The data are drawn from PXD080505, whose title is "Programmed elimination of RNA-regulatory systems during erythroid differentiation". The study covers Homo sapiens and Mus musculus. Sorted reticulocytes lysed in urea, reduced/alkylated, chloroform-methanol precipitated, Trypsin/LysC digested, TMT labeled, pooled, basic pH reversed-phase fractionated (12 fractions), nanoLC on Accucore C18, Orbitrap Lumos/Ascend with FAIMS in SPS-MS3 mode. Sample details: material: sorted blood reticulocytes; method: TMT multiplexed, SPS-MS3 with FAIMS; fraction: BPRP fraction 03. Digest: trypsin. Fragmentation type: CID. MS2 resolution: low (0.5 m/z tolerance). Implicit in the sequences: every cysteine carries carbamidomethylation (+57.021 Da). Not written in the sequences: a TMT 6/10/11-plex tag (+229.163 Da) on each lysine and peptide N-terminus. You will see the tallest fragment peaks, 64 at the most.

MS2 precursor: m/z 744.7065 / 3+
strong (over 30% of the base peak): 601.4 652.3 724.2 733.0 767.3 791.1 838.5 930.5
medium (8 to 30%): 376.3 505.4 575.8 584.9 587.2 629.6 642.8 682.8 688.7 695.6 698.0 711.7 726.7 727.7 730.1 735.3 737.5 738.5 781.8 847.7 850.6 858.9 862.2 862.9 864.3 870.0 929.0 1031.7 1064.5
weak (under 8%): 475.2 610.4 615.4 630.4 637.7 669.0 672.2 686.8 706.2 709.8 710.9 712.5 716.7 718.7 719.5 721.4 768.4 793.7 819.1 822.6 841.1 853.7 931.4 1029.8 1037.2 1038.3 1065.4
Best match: NMYVTPEHTYDFEK [very strong, 99%]
Modifications: only the fixed ones
Monoisotopic mass: 2231.0975 Da
Error: +0.1 ppm
Matched intensity: 51%
Cleavages seen: 10 of 13
Protein: Ribonucleoside-diphosphate reductase large subunit (Rrm1, P07742)
Residues: 452-465
Measured neutral mass: 2231.098 Da
Termini: one end was not made by the enzyme
Ion assignments:
376.3  y1
505.4  y2
767.3  y4
930.5  y5
1031.7  y6
584.9  y7²⁺
698.0  y9²⁺
475.2  b2
737.5  b4
838.5  b5
1064.5  b7
601.4  b8²⁺
791.1  b11²⁺
929.0  b13²⁺
642.8  b9-H2O²⁺
610.4  a3
652.3  y3 or b9²⁺
768.4  y4 isotope
931.4  y5 isotope
1065.4  b7 isotope